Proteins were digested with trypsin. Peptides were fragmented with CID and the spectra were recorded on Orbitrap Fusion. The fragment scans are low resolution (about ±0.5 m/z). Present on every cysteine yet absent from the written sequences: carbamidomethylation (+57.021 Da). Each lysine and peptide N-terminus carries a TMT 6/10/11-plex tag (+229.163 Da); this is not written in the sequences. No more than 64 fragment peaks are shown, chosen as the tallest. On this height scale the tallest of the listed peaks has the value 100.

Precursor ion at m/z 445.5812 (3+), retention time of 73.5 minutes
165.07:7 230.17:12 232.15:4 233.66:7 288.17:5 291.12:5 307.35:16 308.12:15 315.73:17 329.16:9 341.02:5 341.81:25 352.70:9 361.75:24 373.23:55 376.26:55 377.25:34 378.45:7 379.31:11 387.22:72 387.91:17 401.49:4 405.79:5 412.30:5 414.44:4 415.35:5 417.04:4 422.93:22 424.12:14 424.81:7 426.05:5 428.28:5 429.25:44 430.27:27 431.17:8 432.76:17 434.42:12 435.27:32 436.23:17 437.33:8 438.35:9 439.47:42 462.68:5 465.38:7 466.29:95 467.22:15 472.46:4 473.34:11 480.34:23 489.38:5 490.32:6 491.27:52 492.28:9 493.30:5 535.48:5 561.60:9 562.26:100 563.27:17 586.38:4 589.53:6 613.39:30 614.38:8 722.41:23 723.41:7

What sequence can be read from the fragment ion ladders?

The neutral mass calculated from the precursor m/z 445.5812 and charge 3+ is 1333.722 Da.

y ladder from the C-terminus, baseline water + proton = 19.018:
y1 376.26: +357.24 = K(+229.16)
y2 491.27: +115.01 = D
y3 562.26: +70.99 = A
y4 722.41: +160.15 = C(+57.02)
Difference between MH+ and the last y ion: 612.32 = an unread stretch

Starting from a proton (1.007), the b series reads from the N-terminus:
b1 329.16: +328.15 = V with the terminal +229.16
b2 466.29: +137.13 = H
b3 613.39: +147.10 = F

Assigned peptide VHFCADK, theoretical mass 1333.722 Da.

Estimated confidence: 99%
Assignments: 376.26 (y1) | 491.27 (y2) | 562.26 (y3) | 722.41 (y4) | 361.75 (y4²⁺) | 435.27 (y5²⁺) | 329.16 (b1) | 466.29 (b2) | 233.66 (b2²⁺) | 613.39 (b3) | 307.35 (b3²⁺) | 387.22 (b4²⁺) | 422.93 (b5²⁺) | 480.34 (b6²⁺) | 352.70 (y4-H2O²⁺) | 438.35 (a2) | 439.47 (precursor-H2O³⁺) | 467.22 (b2 M+1) | 492.28 (y2 M+1) | 563.27 (y3 M+1) | 614.38 (b3 M+1) | 723.41 (y4 M+1)